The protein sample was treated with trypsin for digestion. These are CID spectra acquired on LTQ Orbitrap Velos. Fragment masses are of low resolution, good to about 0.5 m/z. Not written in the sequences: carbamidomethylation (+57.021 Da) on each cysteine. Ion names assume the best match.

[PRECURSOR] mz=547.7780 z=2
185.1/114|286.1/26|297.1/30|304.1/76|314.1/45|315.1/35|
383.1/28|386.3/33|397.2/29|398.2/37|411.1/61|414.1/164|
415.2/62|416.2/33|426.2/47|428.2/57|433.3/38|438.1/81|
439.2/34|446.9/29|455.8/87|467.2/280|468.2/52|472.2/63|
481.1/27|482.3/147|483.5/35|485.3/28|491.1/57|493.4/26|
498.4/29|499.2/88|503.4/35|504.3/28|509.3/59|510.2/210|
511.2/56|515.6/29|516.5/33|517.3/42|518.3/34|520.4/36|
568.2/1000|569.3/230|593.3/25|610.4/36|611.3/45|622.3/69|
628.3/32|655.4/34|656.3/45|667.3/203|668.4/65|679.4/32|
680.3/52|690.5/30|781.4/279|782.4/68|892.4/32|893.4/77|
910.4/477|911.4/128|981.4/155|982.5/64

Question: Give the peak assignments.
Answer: 304.1 (y2 +ER); 467.2 (y3 +Y); 568.2 (y4 +T); 667.3 (y5 +V); 781.4 (y6 +N); 910.4 (y7 +E); 455.8 (y7++); 981.4 (y8 +A); 185.1 (b2 +IA); 314.1 (b3 +E); 428.2 (b4 +N); 628.3 (b6 +VT); 893.4 (y7-NH3); 482.3 (y8-H2O++); 411.1 (b4-NH3); 509.3 (b5-H2O); 510.2 (b5-NH3); 610.4 (b6-H2O); 611.3 (b6-NH3); 499.2 (a5); 468.2 (y3 iso1); 511.2 (b5-NH3 iso1); 569.3 (y4 iso1); 668.4 (y5 iso1); 782.4 (y6 iso1); 911.4 (y7 iso1); 982.5 (y8 iso1)

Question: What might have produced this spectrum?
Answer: IAENVTYER (confidence 99%)

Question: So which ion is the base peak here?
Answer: Assignment for m/z 568.2: y4, i.e. the last 4 residues (TYER), charge 1+.